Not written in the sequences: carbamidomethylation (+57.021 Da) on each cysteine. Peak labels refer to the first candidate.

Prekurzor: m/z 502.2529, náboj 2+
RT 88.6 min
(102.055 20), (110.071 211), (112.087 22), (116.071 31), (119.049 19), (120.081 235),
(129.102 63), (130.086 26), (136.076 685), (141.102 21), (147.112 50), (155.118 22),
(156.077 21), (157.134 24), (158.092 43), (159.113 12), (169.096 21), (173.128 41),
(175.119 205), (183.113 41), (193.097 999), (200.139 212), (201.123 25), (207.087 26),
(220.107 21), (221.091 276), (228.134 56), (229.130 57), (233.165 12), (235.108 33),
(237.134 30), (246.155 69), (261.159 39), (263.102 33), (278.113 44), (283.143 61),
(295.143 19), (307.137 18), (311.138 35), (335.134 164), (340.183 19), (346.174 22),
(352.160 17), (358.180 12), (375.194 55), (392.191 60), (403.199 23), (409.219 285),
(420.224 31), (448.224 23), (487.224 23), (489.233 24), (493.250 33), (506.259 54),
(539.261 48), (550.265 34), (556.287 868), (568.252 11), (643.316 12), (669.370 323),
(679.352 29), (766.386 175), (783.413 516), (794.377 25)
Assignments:
175.119 y1
246.155 y2
409.219 y3
556.287 y4
669.370 y5
783.413 y6
221.091 b2
335.134 b3
158.092 y1-NH3
229.130 y2-NH3
392.191 y3-NH3
539.261 y4-NH3
766.386 y6-NH3
193.097 a2
307.137 a3
493.250 parent-H2O^2
200.139 internal NI-CO
228.134 internal NI
233.165 internal IF-CO
235.108 internal YA
261.159 internal IF
278.113 internal YN
283.143 internal FY-CO
311.138 internal FY
112.087 immonium R-NH3
120.081 immonium F
136.076 immonium Y
Interpretation: GYNIFYAR
Certainty: very strong, 99%
Modifications: none
Formula: C48H66N12O12
Residues whose order the peaks leave open: G1-Y2

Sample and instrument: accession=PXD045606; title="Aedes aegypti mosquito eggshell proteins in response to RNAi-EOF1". The sample analysed here came from Aedes aegypti aegypti. The proteins underwent trypsin digestion. Note that the instrument was Q Exactive Plus.